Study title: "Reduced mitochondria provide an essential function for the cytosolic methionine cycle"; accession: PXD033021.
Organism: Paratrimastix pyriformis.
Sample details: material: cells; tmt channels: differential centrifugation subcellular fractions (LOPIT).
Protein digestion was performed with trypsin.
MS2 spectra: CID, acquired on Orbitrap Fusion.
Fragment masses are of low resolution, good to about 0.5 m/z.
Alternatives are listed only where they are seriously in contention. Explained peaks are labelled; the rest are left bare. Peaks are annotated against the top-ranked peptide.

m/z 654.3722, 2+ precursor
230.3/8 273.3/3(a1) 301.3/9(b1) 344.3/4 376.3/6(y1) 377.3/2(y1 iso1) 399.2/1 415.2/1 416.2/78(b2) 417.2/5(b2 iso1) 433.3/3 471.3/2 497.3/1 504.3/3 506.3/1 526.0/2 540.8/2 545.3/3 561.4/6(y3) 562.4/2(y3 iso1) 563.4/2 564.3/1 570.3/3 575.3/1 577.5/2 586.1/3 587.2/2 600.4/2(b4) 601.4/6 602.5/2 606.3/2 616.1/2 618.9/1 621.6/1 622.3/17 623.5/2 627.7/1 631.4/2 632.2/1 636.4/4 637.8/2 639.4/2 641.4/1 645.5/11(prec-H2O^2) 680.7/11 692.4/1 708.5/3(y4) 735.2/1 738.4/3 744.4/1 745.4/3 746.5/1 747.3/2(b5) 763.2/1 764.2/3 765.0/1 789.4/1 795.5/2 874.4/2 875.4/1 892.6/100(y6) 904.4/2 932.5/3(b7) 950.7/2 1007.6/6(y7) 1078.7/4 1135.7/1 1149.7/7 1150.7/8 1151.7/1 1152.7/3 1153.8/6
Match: [TMT6plex]-ADPSFGQK[TMT6plex], high, 99%
Molecular formula: C53[13C]8H96N12[15N]2O17 | Calculated mass: 1306.7287 Da | Mass error: +0.9 ppm | Explained intensity: 60% | Bonds covered: 5 of 7 | Protein: Uncharacterized protein (PAPYR_6470, A0ABQ8UKE6) | Protein positions: 32-39 | Species: Paratrimastix pyriformis | Precursor neutral mass: 1306.730 Da